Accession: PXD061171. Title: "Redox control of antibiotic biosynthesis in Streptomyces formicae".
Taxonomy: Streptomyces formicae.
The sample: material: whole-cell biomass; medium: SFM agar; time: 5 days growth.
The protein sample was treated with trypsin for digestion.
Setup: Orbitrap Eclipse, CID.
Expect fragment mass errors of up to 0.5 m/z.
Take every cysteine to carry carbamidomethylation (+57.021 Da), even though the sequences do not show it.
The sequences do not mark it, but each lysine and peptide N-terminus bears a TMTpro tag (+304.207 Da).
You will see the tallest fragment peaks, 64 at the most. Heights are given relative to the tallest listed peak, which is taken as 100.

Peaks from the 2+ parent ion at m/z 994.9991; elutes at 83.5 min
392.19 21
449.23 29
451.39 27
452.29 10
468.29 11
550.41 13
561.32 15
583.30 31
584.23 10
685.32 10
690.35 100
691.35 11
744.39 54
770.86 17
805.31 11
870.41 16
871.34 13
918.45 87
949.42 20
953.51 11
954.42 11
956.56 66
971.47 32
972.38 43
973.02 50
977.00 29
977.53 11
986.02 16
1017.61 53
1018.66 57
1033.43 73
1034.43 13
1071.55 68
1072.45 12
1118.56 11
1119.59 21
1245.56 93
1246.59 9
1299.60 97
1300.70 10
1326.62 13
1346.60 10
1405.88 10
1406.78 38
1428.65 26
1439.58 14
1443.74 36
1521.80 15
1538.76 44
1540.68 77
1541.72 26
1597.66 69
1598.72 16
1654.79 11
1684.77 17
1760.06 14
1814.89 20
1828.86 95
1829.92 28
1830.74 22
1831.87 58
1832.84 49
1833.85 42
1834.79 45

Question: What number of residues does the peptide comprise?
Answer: The peptide has 15 residues.

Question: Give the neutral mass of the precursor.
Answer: The neutral mass is 1987.984 Da, from (m/z − 1.00728) × 2.

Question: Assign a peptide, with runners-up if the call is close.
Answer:
1. SGPPTPDDLDELLCR	firm, 99%

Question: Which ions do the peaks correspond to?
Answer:
y5	690.35
b10	1299.60
y10	1245.56
y7	918.45
y13	1540.68
y8	1033.43
y14	1597.66
b8	1071.55
b7	956.56
b5	744.39
y12	1443.74
b2	449.23
b11	1428.65
b1	392.19
b14	1814.89
y13++	770.86
y14 isotope	1598.72
parent-H2O++	986.02
y4	561.32
y8 isotope	1034.43
b8 isotope	1072.45
y5 isotope	691.35
b13	1654.79
y6	805.31
b10 isotope	1300.70
y11	1346.60
y10 isotope	1246.59

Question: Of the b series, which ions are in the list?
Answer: b1, b2, b5, b7, b8, b10, b11, b13 and b14.

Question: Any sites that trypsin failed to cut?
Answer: Zero missed sites.

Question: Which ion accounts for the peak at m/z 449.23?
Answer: m/z 449.23 represents b2, namely the first 2 residues (SG), charge 1+.